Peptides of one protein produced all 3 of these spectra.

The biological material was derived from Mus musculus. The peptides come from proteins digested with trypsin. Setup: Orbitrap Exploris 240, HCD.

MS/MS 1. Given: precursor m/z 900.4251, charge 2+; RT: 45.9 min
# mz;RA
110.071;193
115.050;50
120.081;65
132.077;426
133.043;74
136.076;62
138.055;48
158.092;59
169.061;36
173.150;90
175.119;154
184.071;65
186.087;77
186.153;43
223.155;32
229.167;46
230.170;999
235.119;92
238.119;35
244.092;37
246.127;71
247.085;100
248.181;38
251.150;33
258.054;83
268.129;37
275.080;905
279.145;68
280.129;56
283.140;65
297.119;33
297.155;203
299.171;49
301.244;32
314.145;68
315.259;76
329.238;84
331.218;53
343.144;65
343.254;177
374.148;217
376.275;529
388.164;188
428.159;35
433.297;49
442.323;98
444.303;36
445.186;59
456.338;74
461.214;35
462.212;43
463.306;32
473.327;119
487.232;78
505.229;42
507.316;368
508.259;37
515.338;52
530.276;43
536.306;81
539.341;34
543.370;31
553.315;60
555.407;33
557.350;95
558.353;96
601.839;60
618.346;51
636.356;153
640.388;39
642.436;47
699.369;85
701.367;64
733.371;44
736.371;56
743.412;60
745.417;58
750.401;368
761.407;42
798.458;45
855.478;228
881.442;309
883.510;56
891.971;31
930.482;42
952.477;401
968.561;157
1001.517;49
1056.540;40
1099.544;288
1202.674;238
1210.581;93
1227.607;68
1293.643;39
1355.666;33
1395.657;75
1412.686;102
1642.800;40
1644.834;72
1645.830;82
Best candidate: NC(cam)IGQQFAMNEMK(tmt) (confidence 99%)
Marked peaks: y1+ = 376.275, y2+ = 507.316, y3+ = 636.356, y4+ = 750.401, y5+ = 881.442, y6+ = 952.477, y7+ = 1099.544, y8+ = 1227.607, y9+ = 1355.666, y10+ = 1412.686, b2+ = 275.080, b3+ = 388.164, b4+ = 445.186, y3-H2O+ = 618.346, y4-NH3+ = 733.371, y8-NH3+ = 1210.581, y10-NH3+ = 1395.657, b2-NH3+ = 258.054, b4-NH3+ = 428.159, a2+ = 247.085, int. IGQ = 299.171, int. GQQ = 314.145, int. GQQF = 461.214, immonium F = 120.081, immonium C(cam) = 133.043, intact tag = 230.170

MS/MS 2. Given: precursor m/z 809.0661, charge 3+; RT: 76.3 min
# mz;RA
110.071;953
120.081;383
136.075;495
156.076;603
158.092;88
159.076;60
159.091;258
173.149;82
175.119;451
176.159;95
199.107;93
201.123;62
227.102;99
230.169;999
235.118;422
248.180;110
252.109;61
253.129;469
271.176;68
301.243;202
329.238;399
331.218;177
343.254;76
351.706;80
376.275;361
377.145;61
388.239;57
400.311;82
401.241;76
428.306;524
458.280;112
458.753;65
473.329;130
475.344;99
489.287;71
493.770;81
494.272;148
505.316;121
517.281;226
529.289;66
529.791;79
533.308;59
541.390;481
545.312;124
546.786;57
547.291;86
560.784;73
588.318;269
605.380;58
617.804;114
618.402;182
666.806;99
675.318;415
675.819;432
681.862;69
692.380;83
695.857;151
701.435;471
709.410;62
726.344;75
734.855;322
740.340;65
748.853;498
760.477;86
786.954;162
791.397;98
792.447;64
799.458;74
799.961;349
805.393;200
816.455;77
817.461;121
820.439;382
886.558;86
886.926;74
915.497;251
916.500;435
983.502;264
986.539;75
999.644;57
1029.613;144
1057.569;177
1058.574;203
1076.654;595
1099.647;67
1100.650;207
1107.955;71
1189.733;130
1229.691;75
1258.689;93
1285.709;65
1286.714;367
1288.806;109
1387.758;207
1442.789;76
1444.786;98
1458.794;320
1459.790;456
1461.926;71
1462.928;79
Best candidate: (tmt)-IDSFQYHNDFIYWLTPH (confidence 99%)
Marked peaks: y1+ = 156.076, y2+ = 253.129, b1+ = 343.254, b2+ = 458.280, b3+ = 545.312, b4+ = 692.380, b5+ = 820.439, b6+ = 983.502, b7++ = 560.784, b8++ = 617.804, b9++ = 675.318, b10++ = 748.853, b11++ = 805.393, b12++ = 886.926, y2-H2O+ = 235.118, b9-NH3++ = 666.806, b10-NH3++ = 740.340, a5+ = 792.447, int. NDF = 377.145, immonium H = 110.071, immonium F = 120.081, immonium Y = 136.075, immonium W = 159.091, intact tag = 230.169, b9++ M+1 = 675.819

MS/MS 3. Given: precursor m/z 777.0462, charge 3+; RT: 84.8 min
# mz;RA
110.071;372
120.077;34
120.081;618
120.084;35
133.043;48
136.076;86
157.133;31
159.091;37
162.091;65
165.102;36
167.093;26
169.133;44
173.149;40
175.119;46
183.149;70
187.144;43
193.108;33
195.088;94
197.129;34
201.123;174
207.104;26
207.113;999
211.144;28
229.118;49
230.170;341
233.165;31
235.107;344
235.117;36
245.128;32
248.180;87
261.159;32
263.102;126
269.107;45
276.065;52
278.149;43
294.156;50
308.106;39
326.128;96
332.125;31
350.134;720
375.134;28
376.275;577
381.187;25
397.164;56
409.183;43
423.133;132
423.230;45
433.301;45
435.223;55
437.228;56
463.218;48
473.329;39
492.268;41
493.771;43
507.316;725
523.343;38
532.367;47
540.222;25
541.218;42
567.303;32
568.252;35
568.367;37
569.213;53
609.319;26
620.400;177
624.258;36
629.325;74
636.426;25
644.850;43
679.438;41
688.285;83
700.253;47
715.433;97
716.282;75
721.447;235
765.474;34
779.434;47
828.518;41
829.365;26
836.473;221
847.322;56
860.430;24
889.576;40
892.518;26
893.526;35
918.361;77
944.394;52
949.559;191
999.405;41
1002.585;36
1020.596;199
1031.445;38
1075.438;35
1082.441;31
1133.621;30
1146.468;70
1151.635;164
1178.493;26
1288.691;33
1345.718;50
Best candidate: SFDIFC(cam)DVGHMALDTLMK(tmt) (confidence 99%)
Marked peaks: y1+ = 376.275, y2+ = 507.316, y3+ = 620.400, y4+ = 721.447, y5+ = 836.473, y6+ = 949.559, y7+ = 1020.596, y8+ = 1151.635, y9+ = 1288.691, y9++ = 644.850, y10+ = 1345.718, y13++ = 860.430, b2+ = 235.107, b3+ = 350.134, b4+ = 463.218, b10+ = 1178.493, y7-H2O+ = 1002.585, y8-H2O+ = 1133.621, b3-H2O+ = 332.125, a2+ = 207.113, a4+ = 435.223, int. GH-CO = 167.093, int. GH = 195.088, int. DI-CO = 201.123, int. DI = 229.118, int. IF-CO = 233.165, int. IF = 261.159, int. FD = 263.102, int. HM = 269.107, int. C(cam)D = 276.065, int. VGH = 294.156, int. FC(cam) = 308.106, int. GHM = 326.128, int. C(cam)DV = 375.134, int. GHMA = 397.164, int. DVGH = 409.183, int. FC(cam)D = 423.133, immonium H = 110.071, immonium F = 120.081, immonium C(cam) = 133.043, intact tag = 230.170

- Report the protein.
  Cytochrome P450 4B1 (Cyp4b1, Q64462).

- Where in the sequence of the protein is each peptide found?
  SFDIFCDVGHMALDTLMK (177-194), IDSFQYHNDFIYWLTPH (226-242), NCIGQQFAMNEMK (452-464).

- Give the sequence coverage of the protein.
  Coverage = 48/511 residues = 9%.